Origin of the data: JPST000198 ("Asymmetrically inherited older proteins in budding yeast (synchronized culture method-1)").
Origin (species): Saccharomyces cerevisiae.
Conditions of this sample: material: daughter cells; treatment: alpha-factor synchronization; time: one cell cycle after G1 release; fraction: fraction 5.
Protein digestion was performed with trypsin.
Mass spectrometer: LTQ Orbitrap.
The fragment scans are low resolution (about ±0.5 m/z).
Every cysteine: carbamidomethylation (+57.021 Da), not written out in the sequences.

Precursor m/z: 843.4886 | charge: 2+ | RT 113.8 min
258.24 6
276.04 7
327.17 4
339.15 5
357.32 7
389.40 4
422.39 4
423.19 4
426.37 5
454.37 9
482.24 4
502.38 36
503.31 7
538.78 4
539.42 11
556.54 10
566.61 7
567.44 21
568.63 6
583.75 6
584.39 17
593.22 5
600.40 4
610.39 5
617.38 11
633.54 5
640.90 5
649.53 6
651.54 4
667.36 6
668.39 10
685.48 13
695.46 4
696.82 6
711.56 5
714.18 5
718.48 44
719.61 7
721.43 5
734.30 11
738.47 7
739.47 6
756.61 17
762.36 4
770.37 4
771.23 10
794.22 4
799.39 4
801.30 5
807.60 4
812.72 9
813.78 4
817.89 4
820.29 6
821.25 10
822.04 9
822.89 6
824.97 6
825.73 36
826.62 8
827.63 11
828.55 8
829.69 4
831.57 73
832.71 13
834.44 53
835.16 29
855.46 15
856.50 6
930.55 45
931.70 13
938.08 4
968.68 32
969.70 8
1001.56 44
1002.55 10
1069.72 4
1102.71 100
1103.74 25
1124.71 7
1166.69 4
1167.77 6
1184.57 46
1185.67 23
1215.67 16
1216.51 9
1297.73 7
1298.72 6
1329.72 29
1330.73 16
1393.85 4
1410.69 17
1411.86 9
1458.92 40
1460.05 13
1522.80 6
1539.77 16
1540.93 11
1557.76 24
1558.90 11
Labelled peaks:
ion	m/z
y10	1102.71
y7	831.57
precursor-H2O²⁺	834.44
b11	1184.57
y8	930.55
y6	718.48
y9	1001.56
y13	1458.92
y4	502.38
b9	968.68
y12	1329.72
y10 iso1	1103.74
y14	1557.76
b11 iso1	1185.67
b5-NH3	567.44
b7	756.61
b13	1410.69
b5	584.39
y12 iso1	1330.73
y11	1215.67
b14	1539.77
b8	855.46
b6	685.48
y8 iso1	931.70
y13 iso1	1460.05
y7 iso1	832.71
y14 iso1	1558.90
b14 iso1	1540.93
y5	617.38
y9 iso1	1002.55
b6-NH3	668.39
a5	556.54
b4-NH3	454.37
y11 iso1	1216.51
b13 iso1	1411.86
b9 iso1	969.70
y6 iso1	719.61
b7-H2O	738.47
b12	1297.73
y2	276.04
y4 iso1	503.31
b3	357.32
b14-NH3	1522.80
b11-NH3	1167.77
b6-H2O	667.36
b5-NH3 iso1	568.63
b12 iso1	1298.72
b8 iso1	856.50
y2-H2O	258.24
b3-H2O	339.15
b10	1069.72
b11-H2O	1166.69
b13-NH3	1393.85
y3	389.40
y5-NH3	600.40
Match: KVENLTAVITDLLEK (high)
Modifications: none
Calculated mass: 1684.9611 Da
Precursor error: +0.9 ppm
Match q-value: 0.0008
Source protein: Calcium channel YVC1 (YVC1, Q12324)
Residues: 653-667